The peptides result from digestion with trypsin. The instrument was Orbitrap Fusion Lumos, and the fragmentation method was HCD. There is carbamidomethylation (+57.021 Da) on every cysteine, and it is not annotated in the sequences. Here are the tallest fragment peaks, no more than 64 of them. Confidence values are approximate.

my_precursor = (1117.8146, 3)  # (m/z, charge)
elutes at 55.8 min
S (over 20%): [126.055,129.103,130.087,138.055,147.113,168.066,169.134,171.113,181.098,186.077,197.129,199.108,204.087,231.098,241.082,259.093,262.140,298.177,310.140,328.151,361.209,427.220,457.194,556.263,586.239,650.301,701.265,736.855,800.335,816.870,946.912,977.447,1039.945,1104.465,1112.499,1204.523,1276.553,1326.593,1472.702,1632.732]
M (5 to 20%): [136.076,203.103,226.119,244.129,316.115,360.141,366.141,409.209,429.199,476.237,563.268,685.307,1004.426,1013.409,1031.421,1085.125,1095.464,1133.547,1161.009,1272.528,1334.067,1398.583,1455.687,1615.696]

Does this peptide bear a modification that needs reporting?
No, none.

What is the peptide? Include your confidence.
VPTEEEDGSSLEADMECPNQRPTESSDVDK
Match probability: 0.98

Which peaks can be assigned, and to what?
147.11 = y1, 262.14 = y2, 361.21 = y3, 476.24 = y4, 563.27 = y5, 650.30 = y6, 977.45 = y9, 1133.55 = y10, 1472.70 = y13, 736.86 = y13++, 1632.73 = y14, 816.87 = y14++, 946.91 = y16++, 1004.43 = y17++, 1039.95 = y18++, 1104.47 = y19++, 1161.01 = y20++, 1204.52 = y21++, 1276.55 = y23++, 1334.07 = y24++, 1398.58 = y25++, 197.13 = b2, 298.18 = b3, 427.22 = b4, 556.26 = b5, 685.31 = b6, 800.34 = b7, 1031.42 = b10, 129.10 = y1-H2O, 130.09 = y1-NH3, 244.13 = y2-H2O, 1455.69 = y13-NH3, 1615.70 = y14-NH3, 1095.46 = y19-H2O++, 409.21 = b4-H2O, 1013.41 = b10-H2O, 169.13 = a2, 171.11 = int(PT-CO), 181.10 = int(PT-H2O), 199.11 = int(PT), 203.10 = int(TE-CO), 231.10 = int(TE), 241.08 = int(EE-H2O), 259.09 = int(EE), 310.14 = int(PTE-H2O), 316.12 = int(EAD), 328.15 = int(PTE), 360.14 = int(TEE), 429.20 = int(LEAD), 457.19 = int(PTEE), 586.24 = int(PTEEE), 701.27 = int(PTEEED)

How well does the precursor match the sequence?
By calculation the m/z is 1117.8086, which means an error of +5.4 ppm.

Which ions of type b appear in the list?
b2, b3, b4, b5, b6, b7 and b10.

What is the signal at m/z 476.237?
m/z 476.237 is identified as y4, representing the last 4 residues (DVDK), charge 1+.

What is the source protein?
Heat shock protein 105 kDa (Hsph1, Q61699, Mus musculus), residues 501 to 530.